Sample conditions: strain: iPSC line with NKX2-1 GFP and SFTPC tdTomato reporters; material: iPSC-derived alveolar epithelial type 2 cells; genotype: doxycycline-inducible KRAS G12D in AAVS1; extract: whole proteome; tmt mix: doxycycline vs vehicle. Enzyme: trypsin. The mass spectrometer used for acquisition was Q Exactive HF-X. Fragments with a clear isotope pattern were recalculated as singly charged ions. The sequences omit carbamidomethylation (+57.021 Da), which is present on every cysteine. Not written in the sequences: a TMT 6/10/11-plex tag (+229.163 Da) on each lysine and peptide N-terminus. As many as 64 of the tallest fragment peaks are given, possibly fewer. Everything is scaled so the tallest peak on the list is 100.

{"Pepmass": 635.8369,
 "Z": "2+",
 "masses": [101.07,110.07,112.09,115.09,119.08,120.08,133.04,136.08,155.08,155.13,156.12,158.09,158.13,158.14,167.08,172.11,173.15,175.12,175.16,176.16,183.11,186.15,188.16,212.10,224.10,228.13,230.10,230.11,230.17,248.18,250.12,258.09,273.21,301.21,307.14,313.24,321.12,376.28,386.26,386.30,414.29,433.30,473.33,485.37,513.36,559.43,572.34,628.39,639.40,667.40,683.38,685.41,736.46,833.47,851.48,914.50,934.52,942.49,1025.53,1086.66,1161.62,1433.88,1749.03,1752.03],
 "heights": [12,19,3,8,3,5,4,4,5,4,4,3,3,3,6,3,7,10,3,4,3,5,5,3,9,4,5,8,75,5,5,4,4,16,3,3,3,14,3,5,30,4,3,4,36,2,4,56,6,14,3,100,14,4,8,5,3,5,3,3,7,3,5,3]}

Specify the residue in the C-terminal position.
Residue: arginine (R).

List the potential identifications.
  AIVDM[Oxidation]SYAR | 0.98

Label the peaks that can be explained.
{"y1": 175.12, "b1": 301.21, "b2": 414.29, "b3": 513.36, "b4": 628.39, "y1-NH3": 158.09, "a1": 273.21, "a2": 386.30, "a3": 485.37, "immonium R-NH3": 112.09, "immonium Y": 136.08, "intact tag": 230.17}

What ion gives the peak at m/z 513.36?
The peak at m/z 513.36 belongs to b3, i.e. the first 3 residues (AIV), charge 1+.

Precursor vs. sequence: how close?
That is an error of +0.2 ppm, since the calculated m/z is 635.8368.

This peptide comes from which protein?
Prostaglandin reductase 3 (PTGR3, Q8N4Q0), residues 11 to 19.